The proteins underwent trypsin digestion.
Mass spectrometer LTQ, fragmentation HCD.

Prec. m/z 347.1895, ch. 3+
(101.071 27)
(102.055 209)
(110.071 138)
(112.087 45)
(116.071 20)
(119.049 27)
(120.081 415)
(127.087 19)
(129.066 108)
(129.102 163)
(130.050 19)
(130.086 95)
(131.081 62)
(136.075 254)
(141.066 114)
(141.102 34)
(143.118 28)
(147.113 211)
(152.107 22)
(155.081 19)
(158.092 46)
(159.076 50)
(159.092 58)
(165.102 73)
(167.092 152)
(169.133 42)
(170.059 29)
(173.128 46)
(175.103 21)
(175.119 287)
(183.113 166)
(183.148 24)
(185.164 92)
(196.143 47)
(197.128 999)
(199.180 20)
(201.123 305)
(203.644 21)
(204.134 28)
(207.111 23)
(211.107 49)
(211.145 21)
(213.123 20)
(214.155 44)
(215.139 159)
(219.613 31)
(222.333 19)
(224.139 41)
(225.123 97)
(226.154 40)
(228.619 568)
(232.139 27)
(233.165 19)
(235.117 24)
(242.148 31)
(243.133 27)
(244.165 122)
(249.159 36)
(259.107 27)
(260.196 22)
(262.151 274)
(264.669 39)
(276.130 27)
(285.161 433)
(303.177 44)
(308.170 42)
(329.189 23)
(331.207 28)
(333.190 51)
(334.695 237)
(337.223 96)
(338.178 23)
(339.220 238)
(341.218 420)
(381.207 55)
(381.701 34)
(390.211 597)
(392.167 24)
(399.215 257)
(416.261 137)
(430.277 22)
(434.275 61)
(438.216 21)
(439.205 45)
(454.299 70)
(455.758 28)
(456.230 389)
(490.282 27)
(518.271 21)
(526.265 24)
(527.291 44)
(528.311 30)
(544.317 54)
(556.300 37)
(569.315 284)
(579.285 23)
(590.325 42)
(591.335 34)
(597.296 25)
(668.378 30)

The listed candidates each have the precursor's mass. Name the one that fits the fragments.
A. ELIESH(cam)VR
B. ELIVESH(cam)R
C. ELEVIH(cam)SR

The peptide is ELEVIH(cam)SR (C). b and y ion matches: 4 for A, 6 for B and 11 for C.

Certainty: good, 90%
Fragment matches:
390.211 y6-H2O++
228.619 y3++
285.161 y4++
456.230 y3
175.119 y1
569.315 y4
262.151 y2
399.215 y6++
334.695 y5++
102.055 a1
215.139 a2
110.071 Imm-H
225.123 b2-H2O
158.092 y1-NH3
112.087 Imm-R-NH3
439.205 y3-NH3
308.170 IH(cam) internal
219.613 y3-H2O++
668.378 y5
455.758 y7++
243.133 b2
438.216 y3-H2O